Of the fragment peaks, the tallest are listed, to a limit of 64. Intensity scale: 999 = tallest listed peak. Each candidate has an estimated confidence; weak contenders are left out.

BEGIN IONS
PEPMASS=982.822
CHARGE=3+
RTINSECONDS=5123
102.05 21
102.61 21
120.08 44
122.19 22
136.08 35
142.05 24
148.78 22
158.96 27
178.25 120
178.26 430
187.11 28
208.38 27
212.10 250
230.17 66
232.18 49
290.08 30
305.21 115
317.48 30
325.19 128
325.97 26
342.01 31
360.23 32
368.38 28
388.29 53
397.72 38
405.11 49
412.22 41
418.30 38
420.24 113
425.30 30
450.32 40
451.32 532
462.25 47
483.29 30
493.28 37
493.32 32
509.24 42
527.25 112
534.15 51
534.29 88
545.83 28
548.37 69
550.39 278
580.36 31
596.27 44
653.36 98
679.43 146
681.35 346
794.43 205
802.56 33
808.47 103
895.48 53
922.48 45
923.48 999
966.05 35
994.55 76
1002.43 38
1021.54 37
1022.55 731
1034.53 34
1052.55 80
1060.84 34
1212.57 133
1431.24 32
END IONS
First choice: [TMTpro]-DNFLEVPNLSDSVC[Carbamidomethyl]EDEEVK[TMTpro]
Est. probability: 99%
Modifications: a TMTpro tag on the N-terminus, carbamidomethylation on C14 and a TMTpro tag on K20 | Share of listed intensity explained: 73% | Bond coverage: 12 of 19 | Neutral mass: 2945.444 Da | Stretches of unproven order: P7-V13, E15-D16
Peak annotations: 102.05 imm E, 120.08 imm F, 187.11 int(SV), 212.10 int(PN), 290.08 int(C[Carbamidomethyl]E), 305.21 tag ion, 325.19 int(PNL), 405.11 int(C[Carbamidomethyl]ED), 412.22 int(PNLS), 420.24 b(1), 451.32 y(1), 527.25 int(PNLSD), 534.15 int(C[Carbamidomethyl]EDE), 534.29 b(2), 550.39 y(2), 653.36 a(3), 679.43 y(3), 681.35 b(3), 794.43 b(4), 808.47 y(4), 895.48 a(5), 923.48 b(5), 994.55 a(6), 1022.55 b(6), 1034.53 y(6)-H2O, 1052.55 y(6), 1212.57 y(7)

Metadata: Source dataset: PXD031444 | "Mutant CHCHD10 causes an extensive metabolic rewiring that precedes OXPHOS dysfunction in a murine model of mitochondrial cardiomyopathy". Species: Mus musculus. Sample conditions: material: heart. The protease here was trypsin. Spectra were recorded on Orbitrap Fusion Lumos using HCD fragmentation.